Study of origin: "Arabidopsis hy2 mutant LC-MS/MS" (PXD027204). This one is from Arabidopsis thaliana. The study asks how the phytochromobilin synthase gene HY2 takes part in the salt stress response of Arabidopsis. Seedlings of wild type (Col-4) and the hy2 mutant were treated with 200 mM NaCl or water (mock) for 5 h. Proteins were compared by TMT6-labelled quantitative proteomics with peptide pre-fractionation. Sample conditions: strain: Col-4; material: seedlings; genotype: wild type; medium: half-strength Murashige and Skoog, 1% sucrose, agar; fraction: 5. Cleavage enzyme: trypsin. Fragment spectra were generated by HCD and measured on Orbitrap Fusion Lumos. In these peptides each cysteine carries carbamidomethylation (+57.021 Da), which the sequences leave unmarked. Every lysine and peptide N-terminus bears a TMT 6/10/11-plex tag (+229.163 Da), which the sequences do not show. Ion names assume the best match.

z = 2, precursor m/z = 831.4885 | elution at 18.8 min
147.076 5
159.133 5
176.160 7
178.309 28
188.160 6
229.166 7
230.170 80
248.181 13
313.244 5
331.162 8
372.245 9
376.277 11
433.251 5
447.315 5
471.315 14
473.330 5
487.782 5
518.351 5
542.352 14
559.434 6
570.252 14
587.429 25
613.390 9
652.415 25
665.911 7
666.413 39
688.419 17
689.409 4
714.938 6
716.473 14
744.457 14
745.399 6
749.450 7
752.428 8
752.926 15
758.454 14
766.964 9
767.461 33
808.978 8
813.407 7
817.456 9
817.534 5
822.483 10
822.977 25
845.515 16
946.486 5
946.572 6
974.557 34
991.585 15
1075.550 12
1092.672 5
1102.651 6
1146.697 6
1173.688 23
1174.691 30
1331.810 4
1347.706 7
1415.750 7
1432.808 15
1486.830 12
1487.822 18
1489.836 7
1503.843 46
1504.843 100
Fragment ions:
- 147.076: y1 +Q
- 331.162: y3 +PS
- 688.419: y4 +K
- 817.456: y5 +E
- 1075.550: y7 +EE
- 587.429: b1 +K
- 716.473: b2 +E
- 845.515: b3 +E
- 974.557: b4 +E
- 487.782: b4^2+
- 1331.810: b5 +K
- 666.413: b5^2+
- 714.938: b6^2+ +P
- 758.454: b7^2+ +S
- 749.450: b7-H2O^2+
- 559.434: a1
- 822.483: prec-H2O^2+
- 822.977: prec-NH3^2+
- 542.352: internal-KPS
- 745.399: internal-EEEK
- 230.170: whole tag
Possible sequences:
  KEEEKPSQ - firm, 99%
Formula: C64[13C]12H127N14[15N]3O23
Mass error: +1.2 ppm
Explained intensity: 38%
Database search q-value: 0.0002